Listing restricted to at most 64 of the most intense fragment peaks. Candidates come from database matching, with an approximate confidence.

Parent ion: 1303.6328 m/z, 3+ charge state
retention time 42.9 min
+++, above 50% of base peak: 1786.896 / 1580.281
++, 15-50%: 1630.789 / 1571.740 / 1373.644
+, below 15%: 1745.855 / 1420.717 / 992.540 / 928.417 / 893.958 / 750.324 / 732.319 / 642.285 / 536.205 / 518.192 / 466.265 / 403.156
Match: EYQDLTPYANALEENWGKPPGNLNSDGENLLVYGK
Posterior probability: 0.60
Runners-up: something unlisted [0.40]
Neutral mass: 3907.877 Da
Ions assigned:
1580.28	y29(2+)
1786.90	y17
1630.79	y30(2+)
1571.74	y29-NH3(2+)
893.96	y17(2+)
992.54	y9
518.19	b4-H2O
466.27	y4
403.16	b3-H2O
750.32	b6
732.32	b6-H2O
536.21	b4

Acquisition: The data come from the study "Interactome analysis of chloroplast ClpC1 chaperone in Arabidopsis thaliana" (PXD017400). The sample comes from Arabidopsis thaliana. Experimental condition: material: rosette leaf, StrepTactin affinity eluate. Proteolysis was carried out with trypsin. Mass spectrometer: Q Exactive.